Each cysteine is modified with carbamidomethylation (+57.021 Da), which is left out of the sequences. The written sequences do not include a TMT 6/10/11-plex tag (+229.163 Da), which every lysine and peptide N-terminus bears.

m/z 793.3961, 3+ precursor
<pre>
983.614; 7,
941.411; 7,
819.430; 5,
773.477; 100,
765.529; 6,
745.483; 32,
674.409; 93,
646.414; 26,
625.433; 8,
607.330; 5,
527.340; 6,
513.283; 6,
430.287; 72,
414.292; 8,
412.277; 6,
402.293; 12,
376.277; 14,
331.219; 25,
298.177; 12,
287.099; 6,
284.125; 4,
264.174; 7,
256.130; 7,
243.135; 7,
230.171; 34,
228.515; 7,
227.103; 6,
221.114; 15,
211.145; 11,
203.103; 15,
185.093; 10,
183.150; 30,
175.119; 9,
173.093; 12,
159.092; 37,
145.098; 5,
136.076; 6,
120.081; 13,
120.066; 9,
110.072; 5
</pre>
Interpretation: TVPFVPISGWNGDNMIEATT, good
Formula: C104[13C]4H165N24[15N]O33S | Theoretical neutral mass: 2377.1827 Da | Mass error: -6.8 ppm | Protein: Elongation factor 1-alpha (TEF1, P02994) | Precursor neutral mass: 2377.166 Da | Peptide ends: one end was not made by the enzyme
Peak annotations:
- 120.07: y1
- 120.08: F immonium
- 145.10: internal AT-CO
- 159.09: W immonium
- 173.09: internal AT
- 183.15: internal PI-CO
- 203.10: y2-H2O
- 211.15: internal PI
- 221.11: y2
- 230.17: tag ion
- 243.14: internal IE
- 287.10: internal NGD
- 298.18: internal PIS
- 331.22: b1
- 402.29: a2
- 412.28: b2-H2O
- 430.29: b2
- 527.34: b3
- 646.41: a4
- 674.41: b4
- 745.48: a5
- 773.48: b5
- 983.61: b7

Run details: The sample originates from Saccharomyces cerevisiae. Cleaved with trypsin. Acquired on Q Exactive.